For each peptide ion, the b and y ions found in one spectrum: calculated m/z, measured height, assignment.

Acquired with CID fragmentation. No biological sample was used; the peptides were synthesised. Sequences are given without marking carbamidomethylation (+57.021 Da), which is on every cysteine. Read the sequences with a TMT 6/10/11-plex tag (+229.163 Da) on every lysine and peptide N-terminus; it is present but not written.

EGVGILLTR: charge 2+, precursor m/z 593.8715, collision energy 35
175.119 10 y1
276.167 5 y2
359.213 25 b1
389.251 5 y3
414.769 2 y8 2+
416.234 16 b2
502.335 11 y4
515.303 22 b3
572.324 63 b4
615.419 5 y5
672.440 39 y6
685.408 88 b5
771.509 13 y7
798.492 100 b6
828.530 76 y8
911.576 56 b7
1012.624 28 b8

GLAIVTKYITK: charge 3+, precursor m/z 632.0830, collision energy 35
287.192 17 b1
376.276 38 y1
377.239 6 y4 2+
400.276 32 b2
471.313 47 b3
477.323 75 y2
555.868 18 y5 2+
571.389 64 b7 2+
584.397 51 b4
590.407 48 y3
606.392 36 y6 2+
652.921 100 b8 2+
655.926 42 y7 2+
683.465 32 b5
709.463 93 b9 2+
712.468 52 y8 2+
747.987 43 y9 2+
753.471 64 y4
759.987 40 b10 2+
784.513 13 b6
804.529 21 y10 2+
1110.729 5 y5
1141.771 1 b7
1211.776 8 y6
1304.834 1 b8
1310.845 4 y7
1417.918 2 b9

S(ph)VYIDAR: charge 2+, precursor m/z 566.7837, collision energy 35
175.119 5 y1
246.156 90 y2
361.183 3 y3
397.169 5 b1
474.267 11 y4
637.330 3 y5
659.300 5 b3
736.399 5 y6
772.384 9 b4
887.411 100 b5
958.448 9 b6

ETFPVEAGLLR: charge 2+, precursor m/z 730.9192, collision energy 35
288.203 2 y2
359.213 33 b1
401.287 1 y3
427.758 1 y8 2+
458.309 5 y4
460.260 35 b2
529.346 100 y5
607.329 65 b3
658.388 8 y6
704.382 4 b4
757.457 4 y7
803.450 24 b5
854.509 93 y8
932.493 71 b6
1001.578 36 y9
1003.530 13 b7
1060.551 24 b8
1102.625 57 y10
1173.635 21 b9
1286.719 21 b10

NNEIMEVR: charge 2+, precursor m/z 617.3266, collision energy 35
175.119 3 y1
274.187 61 y2
344.213 5 b1
403.230 1 y3
458.256 4 b2
534.270 3 y4
587.299 30 b3
647.354 19 y5
700.383 30 b4
776.397 4 y6
831.423 22 b5
890.440 7 y7
960.466 100 b6
1059.534 15 b7

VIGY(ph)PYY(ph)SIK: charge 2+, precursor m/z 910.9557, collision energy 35
329.239 32 b1
376.276 43 y1
442.323 48 b2
489.360 7 y2
499.344 24 b3
540.272 2 y6 2+
576.392 28 y3
661.787 2 y7 2+
690.298 1 y8 2+
742.374 80 b4
746.840 6 y9 2+
819.422 8 y4
839.427 7 b5
982.485 6 y5
1002.490 6 b6
1079.538 100 y6
1245.520 19 b7
1322.567 10 y7
1332.552 2 b8
1379.589 40 y8
1445.636 3 b9
1492.673 30 y9

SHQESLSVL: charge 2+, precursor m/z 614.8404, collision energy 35
231.170 3 y2
356.185 12 b4 2+
399.701 33 b5 2+
454.261 6 b2
456.743 64 y8 2+
499.759 100 b7 2+
518.318 3 y5
549.293 42 b8 2+
582.320 18 b3
711.362 9 b4
798.394 6 b5
911.478 18 b6
912.479 6 y8
998.510 9 b7

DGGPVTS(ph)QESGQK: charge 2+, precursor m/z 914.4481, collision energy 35
345.197 100 b1
376.276 57 y1
402.219 19 b2
459.240 36 b3
504.334 9 y2
556.293 9 b4
561.356 24 y3
636.805 2 y9 2+
648.388 73 y4
655.361 79 b5
685.332 1 y10 2+
742.353 3 y12 2+
756.409 35 b6
777.430 29 y5
905.489 15 y6
1051.466 2 b8
1072.487 19 y7
1173.535 15 y8
1180.508 21 b9
1267.541 2 b10
1272.603 7 y9
1324.562 3 b11
1369.656 21 y10
1426.678 6 y11
1452.620 30 b12
1483.699 69 y12

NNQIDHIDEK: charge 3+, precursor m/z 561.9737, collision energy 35
253.163 3 y2 2+
344.213 2 b1
367.218 2 y4 2+
376.276 14 y1
435.748 32 y5 2+
458.256 3 b2
476.246 71 b6 2+
493.261 4 y6 2+
505.318 36 y2
532.788 17 b7 2+
586.315 12 b3
590.301 15 b8 2+
620.345 100 y3
654.823 11 b9 2+
699.399 14 b4
733.429 35 y4
814.426 51 b5
870.488 3 y5
951.485 6 b6
985.515 3 y6

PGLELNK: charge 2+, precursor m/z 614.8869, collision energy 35
376.276 46 y1
384.244 40 b2
490.319 55 y2
497.328 68 b3
603.403 91 y3
626.371 100 b4
732.445 79 y4
739.455 35 b5
845.529 24 y5
853.498 31 b6
902.551 28 y6

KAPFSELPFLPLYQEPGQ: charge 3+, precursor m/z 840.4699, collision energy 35
301.151 20 y3
430.193 2 y4
558.252 3 y5
559.834 3 b6 2+
616.376 18 b7 2+
721.315 4 y6
738.437 14 b9 2+
794.979 62 b10 2+
900.047 10 b12 2+
931.452 18 y8
981.579 24 b13 2+
1044.536 4 y9
1045.608 33 b14 2+
1110.130 100 b15 2+
1187.167 4 b17 2+
1288.657 3 y11

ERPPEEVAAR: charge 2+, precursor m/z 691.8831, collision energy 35
246.156 2 y2
317.193 2 y3
359.213 13 b1
416.262 41 y4
419.735 4 b5 2+
434.730 3 y8 2+
484.256 9 b6 2+
512.780 40 y9 2+
515.314 36 b2
533.790 7 b7 2+
545.304 35 y5
569.309 21 b8 2+
604.827 24 b9 2+
612.367 5 b3
674.347 25 y6
709.419 2 b4
771.400 4 y7
838.462 29 b5
868.452 100 y8
967.505 36 b6
1024.553 3 y9
1066.573 5 b7
1137.610 6 b8
1208.647 28 b9

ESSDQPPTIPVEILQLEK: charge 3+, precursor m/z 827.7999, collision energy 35
359.213 27 b1
373.734 2 y4 2+
376.276 84 y1
430.276 33 y5 2+
486.818 5 y6 2+
505.318 100 y2
533.277 3 b3
551.339 3 y7 2+
600.874 48 y8 2+
618.402 44 y3
648.304 8 b4
649.400 31 y9 2+
705.942 8 y10 2+
746.461 53 y4
756.466 64 y11 2+
776.362 78 b5
804.992 53 y12 2+
853.519 27 y13 2+
859.545 19 y5
873.415 5 b6
917.548 6 y14 2+
970.468 6 b7
972.629 28 y6
975.061 17 y15 2+
1018.577 5 y16 2+
1062.094 5 y17 2+
1071.516 16 b8
1101.672 8 y7
1184.600 77 b9
1200.740 3 y8
1281.652 8 b10
1297.793 39 y9
1380.721 2 b11
1509.763 3 b12
1511.925 2 y11
1622.848 2 b13
1735.932 2 b14

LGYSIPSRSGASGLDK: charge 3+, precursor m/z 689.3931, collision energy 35
331.208 1 y4 2+
343.254 8 b1
376.276 46 y1
400.276 6 b2
491.303 10 y2
552.324 10 b8 2+
560.320 3 y9 2+
563.339 8 b3
595.840 3 b9 2+
603.836 1 y10 2+
604.387 5 y3
624.351 3 b10 2+
650.371 14 b4
652.362 21 y11 2+
659.869 4 b11 2+
661.408 11 y4
703.385 3 b12 2+
708.904 6 y12 2+
731.896 2 b13 2+
748.440 7 y5
752.420 15 y13 2+
763.455 23 b5
788.438 5 b14 2+
819.477 2 y6
833.952 12 y14 2+
845.952 100 b15 2+
862.462 51 y15 2+
876.499 7 y7
947.540 11 b7
963.531 10 y8
1303.717 2 y11